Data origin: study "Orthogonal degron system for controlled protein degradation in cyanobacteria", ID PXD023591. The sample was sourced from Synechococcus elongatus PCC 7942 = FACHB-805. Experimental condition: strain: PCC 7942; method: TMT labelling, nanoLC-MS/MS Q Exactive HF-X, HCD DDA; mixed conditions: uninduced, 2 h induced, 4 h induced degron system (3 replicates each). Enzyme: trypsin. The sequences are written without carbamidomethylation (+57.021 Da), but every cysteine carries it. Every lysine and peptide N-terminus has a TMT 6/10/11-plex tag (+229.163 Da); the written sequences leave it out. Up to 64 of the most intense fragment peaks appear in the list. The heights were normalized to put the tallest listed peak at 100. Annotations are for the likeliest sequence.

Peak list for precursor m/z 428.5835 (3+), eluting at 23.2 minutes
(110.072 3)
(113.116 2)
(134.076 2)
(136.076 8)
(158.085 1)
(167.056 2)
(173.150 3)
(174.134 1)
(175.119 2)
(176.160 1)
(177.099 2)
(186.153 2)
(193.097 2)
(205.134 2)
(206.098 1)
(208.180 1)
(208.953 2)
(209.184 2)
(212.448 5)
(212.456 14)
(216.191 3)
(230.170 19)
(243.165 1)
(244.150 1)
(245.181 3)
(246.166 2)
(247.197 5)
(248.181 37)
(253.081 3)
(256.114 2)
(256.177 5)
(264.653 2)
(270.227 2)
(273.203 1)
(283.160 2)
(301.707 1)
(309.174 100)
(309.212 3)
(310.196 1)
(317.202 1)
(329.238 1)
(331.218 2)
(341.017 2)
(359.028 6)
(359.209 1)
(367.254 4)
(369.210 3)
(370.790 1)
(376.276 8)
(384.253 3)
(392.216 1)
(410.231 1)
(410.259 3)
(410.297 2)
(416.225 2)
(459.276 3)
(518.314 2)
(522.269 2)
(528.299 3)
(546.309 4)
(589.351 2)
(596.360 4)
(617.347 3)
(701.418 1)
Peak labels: 136.076 = Imm-Y, 230.170 = intact tag, 331.218 = b1, 376.276 = y1, 459.276 = b2, 518.314 = a3, 528.299 = b3-H2O, 546.309 = b3, 589.351 = a4, 596.360 = y3, 617.347 = b4
Shortlist:
#1 TQSAAGYK (prob. 0.90)
Modifications: only the fixed ones
Formula: C51[13C]8H96N12[15N]2O17
Theoretical neutral mass: 1282.7287 Da
Matched intensity: 18%
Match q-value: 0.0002
Protein: Ribulose bisphosphate carboxylase large chain (cbbL, Q31NB3)
Precursor neutral mass: 1282.729 Da
Stretches of unproven order: G6-Y7